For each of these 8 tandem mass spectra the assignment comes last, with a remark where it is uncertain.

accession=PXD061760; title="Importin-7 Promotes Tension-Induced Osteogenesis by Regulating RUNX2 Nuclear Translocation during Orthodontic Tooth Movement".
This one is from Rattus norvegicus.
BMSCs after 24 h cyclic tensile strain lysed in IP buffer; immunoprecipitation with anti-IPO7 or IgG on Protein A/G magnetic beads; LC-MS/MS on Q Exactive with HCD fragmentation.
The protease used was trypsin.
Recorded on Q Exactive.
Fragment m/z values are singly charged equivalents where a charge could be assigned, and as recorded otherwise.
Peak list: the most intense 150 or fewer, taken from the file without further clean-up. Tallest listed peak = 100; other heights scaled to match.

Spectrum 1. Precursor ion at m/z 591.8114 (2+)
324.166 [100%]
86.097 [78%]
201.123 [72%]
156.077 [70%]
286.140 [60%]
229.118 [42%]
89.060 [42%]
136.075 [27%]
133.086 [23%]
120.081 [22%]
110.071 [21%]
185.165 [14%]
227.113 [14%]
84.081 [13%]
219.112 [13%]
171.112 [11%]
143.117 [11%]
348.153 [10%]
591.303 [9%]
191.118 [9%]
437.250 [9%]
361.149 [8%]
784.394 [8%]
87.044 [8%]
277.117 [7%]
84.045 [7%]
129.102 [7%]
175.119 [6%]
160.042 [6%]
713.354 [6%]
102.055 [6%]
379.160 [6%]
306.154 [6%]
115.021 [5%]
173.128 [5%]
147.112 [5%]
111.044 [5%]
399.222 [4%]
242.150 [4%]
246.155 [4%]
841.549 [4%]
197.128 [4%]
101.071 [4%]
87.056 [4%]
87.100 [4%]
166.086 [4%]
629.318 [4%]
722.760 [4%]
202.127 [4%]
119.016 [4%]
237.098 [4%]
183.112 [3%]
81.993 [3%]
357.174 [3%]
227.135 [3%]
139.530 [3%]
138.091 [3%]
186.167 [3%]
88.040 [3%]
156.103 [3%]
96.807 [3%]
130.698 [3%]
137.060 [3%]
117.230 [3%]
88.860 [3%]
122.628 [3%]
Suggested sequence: DLGLAFEIPAH
Reliability: 99%
Mods: none
Molecular formula: C55H83N13O16
Calculated monoisotopic mass: 1181.6081 Da
Share of listed intensity explained: 69%
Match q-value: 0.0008
Order not fixed by the main ion series: D1-L2, F6-E7
Peak labels: 156.077 (y1); 227.113 (y2); 324.166 (y3); 437.250 (y4); 713.354 (y6); 784.394 (y7); 229.118 (b2); 286.140 (b3); 399.222 (b4); 306.154 (y3-18); 88.040 (a1); 201.123 (a2); 143.117 (internal-LG-28); 171.112 (internal-LG); 191.118 (internal-AF-28); 219.112 (internal-AF); 242.150 (internal-GLA); 277.117 (internal-FE); 348.153 (internal-AFE); 84.045 (immonium E-18); 86.097 (immonium L/I); 102.055 (immonium E); 110.071 (immonium H); 120.081 (immonium F); 87.100 (immonium L/I iso1); 202.127 (a2 iso1)

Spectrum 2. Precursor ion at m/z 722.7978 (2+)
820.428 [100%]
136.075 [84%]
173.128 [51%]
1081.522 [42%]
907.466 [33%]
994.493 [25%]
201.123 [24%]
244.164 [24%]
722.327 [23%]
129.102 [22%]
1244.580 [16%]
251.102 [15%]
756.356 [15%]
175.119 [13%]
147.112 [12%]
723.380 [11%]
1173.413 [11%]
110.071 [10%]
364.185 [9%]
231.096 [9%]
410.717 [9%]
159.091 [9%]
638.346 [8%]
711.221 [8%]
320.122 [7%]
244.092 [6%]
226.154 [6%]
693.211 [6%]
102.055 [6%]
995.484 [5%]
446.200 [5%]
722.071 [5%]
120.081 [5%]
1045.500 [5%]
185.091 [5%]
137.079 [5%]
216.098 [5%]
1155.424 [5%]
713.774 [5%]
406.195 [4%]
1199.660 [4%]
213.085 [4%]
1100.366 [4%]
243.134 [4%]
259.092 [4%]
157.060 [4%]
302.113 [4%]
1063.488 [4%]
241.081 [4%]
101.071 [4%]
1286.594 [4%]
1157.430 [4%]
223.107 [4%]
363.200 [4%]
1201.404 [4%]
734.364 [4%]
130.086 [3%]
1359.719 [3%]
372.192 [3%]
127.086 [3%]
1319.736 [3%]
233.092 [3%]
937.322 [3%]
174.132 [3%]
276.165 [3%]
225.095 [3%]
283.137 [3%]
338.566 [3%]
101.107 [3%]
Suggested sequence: EEEWDPEYTPK with a sodium ion in place of a proton (+21.982 Da) (unlocalised)
Reliability: 75%
Other candidates: something unlisted (prob. 25%)
Peak labels: 147.112 (y1); 244.164 (y2); 734.364 (y6); 259.092 (b2); 711.221 (b5); 937.322 (b7); 1100.366 (b8); 129.102 (y1-18); 130.086 (y1-17); 226.154 (y2-18); 241.081 (b2-18); 693.211 (b5-18); 102.055 (a1); 231.096 (a2); 101.107 (immonium K); 136.075 (immonium Y); 159.091 (immonium W); 137.079 (immonium Y iso1)

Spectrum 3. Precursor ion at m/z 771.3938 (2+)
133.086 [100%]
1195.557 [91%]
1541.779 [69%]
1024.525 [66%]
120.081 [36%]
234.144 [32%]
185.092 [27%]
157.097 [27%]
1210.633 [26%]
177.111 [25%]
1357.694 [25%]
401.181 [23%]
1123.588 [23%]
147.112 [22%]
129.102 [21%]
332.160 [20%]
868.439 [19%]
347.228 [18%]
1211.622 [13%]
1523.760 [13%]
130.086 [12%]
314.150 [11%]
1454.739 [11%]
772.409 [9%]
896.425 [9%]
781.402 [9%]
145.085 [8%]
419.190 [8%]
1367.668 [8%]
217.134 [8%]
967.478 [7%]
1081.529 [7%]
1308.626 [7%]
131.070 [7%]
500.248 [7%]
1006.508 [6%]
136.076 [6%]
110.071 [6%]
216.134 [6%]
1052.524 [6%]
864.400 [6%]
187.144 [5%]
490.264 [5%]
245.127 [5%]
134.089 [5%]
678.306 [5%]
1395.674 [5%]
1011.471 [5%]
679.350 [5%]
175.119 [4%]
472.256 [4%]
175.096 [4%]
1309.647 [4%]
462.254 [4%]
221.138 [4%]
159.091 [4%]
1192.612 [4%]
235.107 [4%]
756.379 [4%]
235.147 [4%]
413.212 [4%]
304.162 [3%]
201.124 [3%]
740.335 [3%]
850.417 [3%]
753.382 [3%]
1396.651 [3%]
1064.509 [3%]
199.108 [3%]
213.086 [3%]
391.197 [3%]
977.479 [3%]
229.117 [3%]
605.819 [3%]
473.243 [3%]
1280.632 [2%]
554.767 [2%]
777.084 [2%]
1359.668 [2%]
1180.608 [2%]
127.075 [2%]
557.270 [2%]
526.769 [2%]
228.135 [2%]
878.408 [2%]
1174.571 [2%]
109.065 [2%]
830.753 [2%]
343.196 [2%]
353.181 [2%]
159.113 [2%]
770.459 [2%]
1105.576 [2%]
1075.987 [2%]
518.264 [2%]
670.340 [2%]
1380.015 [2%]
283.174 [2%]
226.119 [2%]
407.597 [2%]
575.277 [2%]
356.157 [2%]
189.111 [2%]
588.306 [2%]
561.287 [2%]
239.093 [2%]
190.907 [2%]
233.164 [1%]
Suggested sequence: SPFSVGVSPSLDLSK, carrying a sodium ion in place of a proton (+21.982 Da) at an undetermined site
Reliability: 90%
Peak labels: 147.112 (y1); 234.144 (y2); 347.228 (y3); 781.402 (y7); 868.439 (y8); 1024.525 (y10); 1123.588 (y11); 1210.633 (y12); 605.819 (y12^2); 1357.694 (y13); 679.350 (y13^2); 1454.739 (y14); 185.092 (b2); 332.160 (b3); 419.190 (b4); 518.264 (b5); 575.277 (b6); 1195.557 (b12); 1308.626 (b13); 1395.674 (b14); 129.102 (y1-18); 130.086 (y1-17); 216.134 (y2-18); 850.417 (y8-18); 1006.508 (y10-18); 1105.576 (y11-18); 1192.612 (y12-18); 670.340 (y13-18^2); 314.150 (b3-18); 401.181 (b4-18); 500.248 (b5-18); 557.270 (b6-18); 157.097 (a2); 304.162 (a3); 391.197 (a4); 490.264 (a5); 1541.779 (precursor); 201.124 (internal-SL); 217.134 (internal-PF-28); 235.107 (internal-FS); 245.127 (internal-PF); 343.196 (internal-SVGV); 120.081 (immonium F); 235.147 (y2 iso1)

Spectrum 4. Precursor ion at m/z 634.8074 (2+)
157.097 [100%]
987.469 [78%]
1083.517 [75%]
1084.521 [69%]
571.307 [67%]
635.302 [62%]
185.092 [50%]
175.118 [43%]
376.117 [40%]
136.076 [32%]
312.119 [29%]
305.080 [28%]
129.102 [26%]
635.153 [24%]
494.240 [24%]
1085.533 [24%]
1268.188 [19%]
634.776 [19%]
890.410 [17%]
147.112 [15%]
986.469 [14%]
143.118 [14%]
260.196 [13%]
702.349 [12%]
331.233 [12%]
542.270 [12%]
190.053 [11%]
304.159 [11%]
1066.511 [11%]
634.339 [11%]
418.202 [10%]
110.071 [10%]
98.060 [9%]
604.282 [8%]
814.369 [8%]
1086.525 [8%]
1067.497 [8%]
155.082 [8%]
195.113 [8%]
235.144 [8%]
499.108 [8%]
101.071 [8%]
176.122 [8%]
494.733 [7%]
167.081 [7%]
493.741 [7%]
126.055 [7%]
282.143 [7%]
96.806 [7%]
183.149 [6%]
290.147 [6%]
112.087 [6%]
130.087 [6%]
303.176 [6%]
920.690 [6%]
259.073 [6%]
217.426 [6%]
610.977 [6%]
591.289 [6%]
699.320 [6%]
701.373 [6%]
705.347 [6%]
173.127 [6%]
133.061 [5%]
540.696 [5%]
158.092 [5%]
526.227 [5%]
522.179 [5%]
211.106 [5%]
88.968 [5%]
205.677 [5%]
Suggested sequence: SPPPGMGLNQN[Deamidated]R
Reliability: 98%
Mods: deamidation on N11
Molecular formula: C52H85N17O18S
Calculated monoisotopic mass: 1267.5979 Da
Share of listed intensity explained: 32%
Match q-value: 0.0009
Order not fixed by the main ion series: G5-M6, G7-N9
Peak labels: 175.118 (y1); 290.147 (y2); 418.202 (y3); 702.349 (y6); 890.410 (y8); 987.469 (y9); 494.240 (y9^2); 591.289 (y11^2); 185.092 (b2); 282.143 (b3); 158.092 (y1-17); 1067.497 (y10-17); 167.081 (b2-18); 157.097 (a2); 101.071 (immonium Q); 112.087 (immonium R-17); 176.122 (y1 iso1)

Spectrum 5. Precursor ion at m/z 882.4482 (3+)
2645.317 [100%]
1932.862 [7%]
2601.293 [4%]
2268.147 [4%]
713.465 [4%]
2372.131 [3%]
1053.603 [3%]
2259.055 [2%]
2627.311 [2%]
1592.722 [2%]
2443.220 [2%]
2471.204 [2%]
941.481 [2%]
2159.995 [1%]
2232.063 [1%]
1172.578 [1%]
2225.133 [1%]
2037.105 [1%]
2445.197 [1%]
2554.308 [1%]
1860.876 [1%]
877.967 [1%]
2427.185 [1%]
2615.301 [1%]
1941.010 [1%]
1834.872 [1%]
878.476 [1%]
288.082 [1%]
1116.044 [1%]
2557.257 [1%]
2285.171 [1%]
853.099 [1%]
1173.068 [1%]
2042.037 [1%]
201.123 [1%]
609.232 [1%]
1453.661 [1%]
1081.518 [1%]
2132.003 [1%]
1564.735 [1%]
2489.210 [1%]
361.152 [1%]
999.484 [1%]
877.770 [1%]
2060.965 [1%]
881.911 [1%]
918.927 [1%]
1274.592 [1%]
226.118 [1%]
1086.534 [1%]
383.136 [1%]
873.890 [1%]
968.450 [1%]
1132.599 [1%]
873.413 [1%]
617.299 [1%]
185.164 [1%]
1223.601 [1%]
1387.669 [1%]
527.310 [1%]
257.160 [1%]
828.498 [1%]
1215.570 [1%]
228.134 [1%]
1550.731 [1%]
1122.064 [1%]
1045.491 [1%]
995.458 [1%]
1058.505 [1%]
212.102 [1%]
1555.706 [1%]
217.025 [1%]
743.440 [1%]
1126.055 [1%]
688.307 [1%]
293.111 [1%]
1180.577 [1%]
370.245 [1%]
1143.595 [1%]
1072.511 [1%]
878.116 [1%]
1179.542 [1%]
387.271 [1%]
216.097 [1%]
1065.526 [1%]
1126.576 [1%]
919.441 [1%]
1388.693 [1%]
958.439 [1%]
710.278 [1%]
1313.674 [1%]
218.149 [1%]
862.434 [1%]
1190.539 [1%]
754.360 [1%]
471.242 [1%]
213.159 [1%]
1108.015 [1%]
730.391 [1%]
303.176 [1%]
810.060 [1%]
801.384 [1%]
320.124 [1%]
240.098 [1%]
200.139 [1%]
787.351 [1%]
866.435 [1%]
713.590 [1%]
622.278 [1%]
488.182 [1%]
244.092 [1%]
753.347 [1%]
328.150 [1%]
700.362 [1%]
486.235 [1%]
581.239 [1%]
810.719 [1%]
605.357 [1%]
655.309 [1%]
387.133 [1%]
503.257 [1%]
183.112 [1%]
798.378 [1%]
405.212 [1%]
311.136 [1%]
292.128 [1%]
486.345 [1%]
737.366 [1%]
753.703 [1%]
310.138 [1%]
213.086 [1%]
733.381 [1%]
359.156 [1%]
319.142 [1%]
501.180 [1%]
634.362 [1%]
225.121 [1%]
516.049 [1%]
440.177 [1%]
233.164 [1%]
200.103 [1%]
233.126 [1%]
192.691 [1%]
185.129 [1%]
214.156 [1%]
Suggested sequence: SLC[Carbamidomethyl]PETWPVWTGRPQDGVAVLVR with a sodium ion in place of a proton (+21.982 Da) (unlocalised)
Reliability: 40%
Other candidates: something unlisted (prob. 60%)
Peak labels: 387.271 (y3); 713.465 (y7); 828.498 (y8); 1053.603 (y10); 527.310 (y10^2); 605.357 (y11^2); 2037.105 (y18); 2285.171 (y20); 2445.197 (y21); 201.123 (b2); 361.152 (b3); 609.232 (b5); 710.278 (b6); 1592.722 (b13); 1932.862 (b16); 2159.995 (b19); 2259.055 (b20); 2372.131 (b21); 2471.204 (b22); 257.160 (y2-17); 370.245 (y3-17); 2268.147 (y20-17); 2427.185 (y21-18); 183.112 (b2-18); 581.239 (a5); 1564.735 (a13); 2132.003 (a19); 2443.220 (a22); 2645.317 (precursor); 228.134 (internal-GVA)

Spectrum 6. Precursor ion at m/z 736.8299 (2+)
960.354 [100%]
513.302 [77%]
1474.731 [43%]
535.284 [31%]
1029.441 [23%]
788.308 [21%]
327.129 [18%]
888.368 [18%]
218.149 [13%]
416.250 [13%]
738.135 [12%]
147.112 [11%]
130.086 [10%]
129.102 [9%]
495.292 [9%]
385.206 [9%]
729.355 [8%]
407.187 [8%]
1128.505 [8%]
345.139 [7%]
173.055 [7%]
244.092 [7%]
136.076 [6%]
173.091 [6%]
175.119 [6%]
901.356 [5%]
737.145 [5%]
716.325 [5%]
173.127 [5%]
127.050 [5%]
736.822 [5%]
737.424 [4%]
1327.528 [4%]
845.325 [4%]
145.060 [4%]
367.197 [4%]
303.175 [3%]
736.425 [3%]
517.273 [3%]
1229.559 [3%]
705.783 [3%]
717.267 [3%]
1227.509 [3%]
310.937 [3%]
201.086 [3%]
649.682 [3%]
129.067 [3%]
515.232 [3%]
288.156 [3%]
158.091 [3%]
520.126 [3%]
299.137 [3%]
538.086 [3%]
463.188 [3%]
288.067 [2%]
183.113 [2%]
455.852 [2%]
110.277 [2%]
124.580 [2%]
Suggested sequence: GDATVSYEDPPTAK + a sodium ion in place of a proton (+21.982 Da) (site open)
Reliability: 90%
Peak labels: 147.112 (y1); 218.149 (y2); 416.250 (y4); 513.302 (y5); 1029.441 (y9); 515.232 (y9^2); 1128.505 (y10); 1229.559 (y11); 173.055 (b2); 244.092 (b3); 345.139 (b4); 845.325 (b8); 960.354 (b9); 129.102 (y1-18); 130.086 (y1-17); 495.292 (y5-18); 327.129 (b4-18); 145.060 (a2); 736.822 (precursor^2); 173.091 (internal-AT); 288.156 (internal-TVS); 367.197 (internal-PPTA); 136.076 (immonium Y)

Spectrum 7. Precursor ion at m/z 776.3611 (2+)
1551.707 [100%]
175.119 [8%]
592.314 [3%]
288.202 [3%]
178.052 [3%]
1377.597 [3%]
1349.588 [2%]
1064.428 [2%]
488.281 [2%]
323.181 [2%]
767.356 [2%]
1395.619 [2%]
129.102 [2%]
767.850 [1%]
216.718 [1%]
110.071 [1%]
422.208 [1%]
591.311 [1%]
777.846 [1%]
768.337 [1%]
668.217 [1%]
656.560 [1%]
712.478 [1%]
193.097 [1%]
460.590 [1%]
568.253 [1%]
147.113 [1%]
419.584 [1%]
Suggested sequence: VGGHAAEYGAEALER, carrying a sodium ion in place of a proton (+21.982 Da) at an undetermined site
Reliability: 40%
Other candidates: something unlisted (prob. 60%)
Peak labels: 175.119 (y1); 488.281 (y4); 767.356 (y7); 1395.619 (y13); 422.208 (b5); 1064.428 (b11); 1377.597 (b14); 129.102 (a2); 1551.707 (precursor); 110.071 (immonium H)

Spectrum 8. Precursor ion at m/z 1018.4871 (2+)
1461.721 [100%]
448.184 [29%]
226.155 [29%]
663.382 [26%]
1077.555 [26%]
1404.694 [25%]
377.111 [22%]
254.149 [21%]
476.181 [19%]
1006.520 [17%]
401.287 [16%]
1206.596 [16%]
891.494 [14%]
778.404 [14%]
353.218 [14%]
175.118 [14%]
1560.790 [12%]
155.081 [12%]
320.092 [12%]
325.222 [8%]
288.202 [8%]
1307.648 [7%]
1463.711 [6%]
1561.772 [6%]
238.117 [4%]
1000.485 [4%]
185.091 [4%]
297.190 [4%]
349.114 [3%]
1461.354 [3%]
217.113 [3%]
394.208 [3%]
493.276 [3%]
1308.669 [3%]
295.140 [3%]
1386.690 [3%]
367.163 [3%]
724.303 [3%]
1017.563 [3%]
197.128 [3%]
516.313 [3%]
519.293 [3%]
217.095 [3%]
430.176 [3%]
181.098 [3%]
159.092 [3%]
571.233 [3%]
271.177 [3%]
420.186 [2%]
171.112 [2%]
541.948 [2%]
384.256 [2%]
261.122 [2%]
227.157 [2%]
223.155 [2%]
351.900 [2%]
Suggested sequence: C[Trioxidation]APGVVGPTEADIDFDIIR
Reliability: 85%
Other candidates: something unlisted (prob. 15%)
Mods: trioxidation on C1
Molecular formula: C87H138N22O32S
Calculated monoisotopic mass: 2034.9568 Da
Share of listed intensity explained: 77%
Order not fixed by the main ion series: C1-P3
Peak labels: 175.118 (y1); 288.202 (y2); 401.287 (y3); 516.313 (y4); 663.382 (y5); 778.404 (y6); 891.494 (y7); 1006.520 (y8); 1077.555 (y9); 1206.596 (y10); 1307.648 (y11); 1404.694 (y12); 1461.721 (y13); 1560.790 (y14); 320.092 (b3); 377.111 (b4); 476.181 (b5); 271.177 (y2-17); 384.256 (y3-17); 1386.690 (y12-18); 448.184 (a5); 155.081 (internal-PG); 254.149 (internal-PGV); 353.218 (internal-PGVV)